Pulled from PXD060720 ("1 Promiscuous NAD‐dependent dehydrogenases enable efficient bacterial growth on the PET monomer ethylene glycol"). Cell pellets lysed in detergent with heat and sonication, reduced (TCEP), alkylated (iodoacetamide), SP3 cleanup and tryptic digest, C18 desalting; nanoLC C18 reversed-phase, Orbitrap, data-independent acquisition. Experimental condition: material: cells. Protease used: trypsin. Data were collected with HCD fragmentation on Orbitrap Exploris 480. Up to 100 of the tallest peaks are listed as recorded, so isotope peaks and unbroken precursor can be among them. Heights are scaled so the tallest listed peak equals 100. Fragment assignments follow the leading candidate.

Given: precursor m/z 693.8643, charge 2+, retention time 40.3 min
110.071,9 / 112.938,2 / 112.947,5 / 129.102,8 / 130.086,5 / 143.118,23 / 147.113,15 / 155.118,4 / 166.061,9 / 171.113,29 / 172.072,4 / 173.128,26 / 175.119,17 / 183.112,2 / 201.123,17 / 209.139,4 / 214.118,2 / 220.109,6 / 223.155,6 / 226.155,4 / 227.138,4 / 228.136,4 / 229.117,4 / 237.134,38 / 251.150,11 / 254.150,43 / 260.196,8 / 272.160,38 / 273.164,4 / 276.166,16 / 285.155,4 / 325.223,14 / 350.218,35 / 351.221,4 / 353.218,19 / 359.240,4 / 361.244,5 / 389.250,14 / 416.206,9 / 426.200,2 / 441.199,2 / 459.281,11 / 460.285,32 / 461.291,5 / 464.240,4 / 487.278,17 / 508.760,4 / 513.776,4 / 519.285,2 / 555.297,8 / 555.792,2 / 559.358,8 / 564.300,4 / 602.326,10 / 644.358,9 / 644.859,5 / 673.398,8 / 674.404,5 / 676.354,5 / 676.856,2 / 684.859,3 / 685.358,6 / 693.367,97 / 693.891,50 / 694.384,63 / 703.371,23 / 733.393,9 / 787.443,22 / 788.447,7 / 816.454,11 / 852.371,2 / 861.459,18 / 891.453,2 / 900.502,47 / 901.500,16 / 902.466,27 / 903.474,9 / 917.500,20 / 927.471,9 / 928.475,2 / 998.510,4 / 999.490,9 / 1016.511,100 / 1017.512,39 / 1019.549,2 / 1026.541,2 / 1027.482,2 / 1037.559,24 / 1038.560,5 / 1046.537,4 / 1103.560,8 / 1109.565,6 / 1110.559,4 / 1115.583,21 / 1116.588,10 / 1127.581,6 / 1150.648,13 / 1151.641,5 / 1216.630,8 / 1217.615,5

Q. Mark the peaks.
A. 175.119 is y1+; 276.166 is y2+; 389.250 is y3+; 460.285 is y4+; 559.358 is y5+; 673.398 is y6+; 787.443 is y7+; 902.466 is y8+; 1016.511 is y9+; 508.760 is y9++; 1115.583 is y10+; 1216.630 is y11+; 171.113 is b2+; 272.160 is b3+; 999.490 is y9-NH3+; 254.150 is b3-H2O+; 353.218 is b4-H2O+; 143.118 is a2+; 684.859 is prec-H2O++; 685.358 is prec-NH3++; 173.128 is int. TV-CO; 183.112 is int. TV-H2O; 201.123 is int. TV; 214.118 is int. VN; 285.155 is int. NVA; 273.164 is b3+ M+1; 461.291 is y4+ M+1; 674.404 is y6+ M+1; 788.447 is y7+ M+1; 903.474 is y8+ M+1; 1017.512 is y9+ M+1; 1116.588 is y10+ M+1

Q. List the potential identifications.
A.
1. GLTVNDNNVALTR | probable